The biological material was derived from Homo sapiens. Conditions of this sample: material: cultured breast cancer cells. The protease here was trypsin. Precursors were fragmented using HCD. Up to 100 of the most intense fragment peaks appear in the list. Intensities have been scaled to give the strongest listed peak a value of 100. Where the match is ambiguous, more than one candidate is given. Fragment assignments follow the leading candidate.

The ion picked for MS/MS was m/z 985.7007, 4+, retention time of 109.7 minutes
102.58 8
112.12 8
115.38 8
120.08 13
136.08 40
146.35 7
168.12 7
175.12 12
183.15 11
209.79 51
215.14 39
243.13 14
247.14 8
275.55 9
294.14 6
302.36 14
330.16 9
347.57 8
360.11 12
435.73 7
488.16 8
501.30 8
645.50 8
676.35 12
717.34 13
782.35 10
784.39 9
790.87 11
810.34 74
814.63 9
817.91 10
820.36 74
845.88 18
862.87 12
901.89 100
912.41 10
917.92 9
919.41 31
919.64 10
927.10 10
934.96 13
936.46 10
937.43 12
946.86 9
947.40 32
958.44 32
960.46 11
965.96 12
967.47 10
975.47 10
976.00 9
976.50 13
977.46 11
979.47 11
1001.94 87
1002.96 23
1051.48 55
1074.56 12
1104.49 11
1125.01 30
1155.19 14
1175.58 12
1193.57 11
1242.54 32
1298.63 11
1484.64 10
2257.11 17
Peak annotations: immonium F (120.08), immonium Y (136.08), y1 (175.12), b2 (215.14), int(EL) (243.13), int(FV) (247.14), b3 (330.16), int(DDEQ) (488.16), b13++ (717.34), y6 (810.34), y13++ (820.36), b15++ (845.88), y14++ (901.89), b16++ (919.41), y7 (947.40), y15++ (958.44), y16++ (1001.94), y17++ (1051.48), b10 (1074.56), y18++ (1125.01)
Candidate: LTDFGAARELEDDEQFVSLYGTEEYLHPDMYER isolated at M+1 (probable, 90%)
Elemental formula: C174H252N42O61S; Calculated mass: 3937.7629 Da; Intensity explained: 56%; Protein: Serine/threonine-protein kinase TBK1 (TBK1, Q9UHD2); Position in protein: 155-187; Organism: Homo sapiens; Residues the ladder does not order: L1-T2, F4-L10, E11-D13, E14-Q15, G21-L26, P28-E32